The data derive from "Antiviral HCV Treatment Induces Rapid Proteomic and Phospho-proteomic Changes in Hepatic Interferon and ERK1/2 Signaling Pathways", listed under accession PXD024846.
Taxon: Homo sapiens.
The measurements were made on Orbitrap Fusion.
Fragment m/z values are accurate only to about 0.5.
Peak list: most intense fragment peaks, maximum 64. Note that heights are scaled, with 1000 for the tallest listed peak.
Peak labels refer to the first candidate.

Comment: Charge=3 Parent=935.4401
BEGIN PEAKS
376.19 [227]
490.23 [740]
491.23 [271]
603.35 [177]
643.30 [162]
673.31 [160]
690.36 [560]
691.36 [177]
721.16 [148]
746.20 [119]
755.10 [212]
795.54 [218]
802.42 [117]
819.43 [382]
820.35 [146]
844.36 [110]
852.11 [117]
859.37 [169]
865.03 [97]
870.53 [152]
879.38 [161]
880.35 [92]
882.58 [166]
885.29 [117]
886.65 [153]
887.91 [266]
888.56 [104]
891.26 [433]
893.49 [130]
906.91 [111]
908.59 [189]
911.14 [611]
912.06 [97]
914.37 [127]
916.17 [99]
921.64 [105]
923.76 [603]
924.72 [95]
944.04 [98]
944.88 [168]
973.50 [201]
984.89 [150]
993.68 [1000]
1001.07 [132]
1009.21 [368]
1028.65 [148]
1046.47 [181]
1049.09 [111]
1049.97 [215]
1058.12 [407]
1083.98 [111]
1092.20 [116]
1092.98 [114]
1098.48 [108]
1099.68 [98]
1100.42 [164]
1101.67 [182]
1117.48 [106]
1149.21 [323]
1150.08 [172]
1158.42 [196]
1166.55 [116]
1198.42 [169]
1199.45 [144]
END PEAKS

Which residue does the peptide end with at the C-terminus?
Residue: lysine (K).

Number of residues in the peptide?
Number of residues: 21.

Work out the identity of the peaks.
m/z 376.19: y1
m/z 490.23: y2
m/z 603.35: y3
m/z 690.36: y4
m/z 819.43: y5
m/z 1046.47: y7
m/z 755.10: y11 2+
m/z 643.30: b4
m/z 859.37: b6
m/z 844.36: b13 2+
m/z 993.68: b16 2+
m/z 1058.12: b17 2+
m/z 1101.67: b18 2+
m/z 1158.42: b19 2+
m/z 802.42: y5-NH3
m/z 1009.21: b17-H3PO4 2+
m/z 1149.21: b19-H2O 2+
m/z 673.31: y4-NH3 or b11-H3PO4 2+
m/z 795.54: b13-H3PO4 2+ or y12-H2O 2+
m/z 887.91: y13 2+ or b15-H3PO4 2+
m/z 973.50: y15 2+ or b7
m/z 1117.48: y8 or y18 2+
m/z 491.23: y2 M+1
m/z 691.36: y4 M+1
m/z 820.35: y5 M+1

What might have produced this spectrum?
  (+229.16)-DINASENGS(+79.97)VM(+15.99)DEANLESLNK(+229.16) (85%)
  (+229.16)-DINAS(+79.97)ENGSVM(+15.99)DEANLESLNK(+229.16) (15%)
Too few site-determining ions to place the modification firmly.

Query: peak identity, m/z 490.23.
The ion at m/z 490.23 is y2, corresponding to the last 2 residues (NK), charge 1+.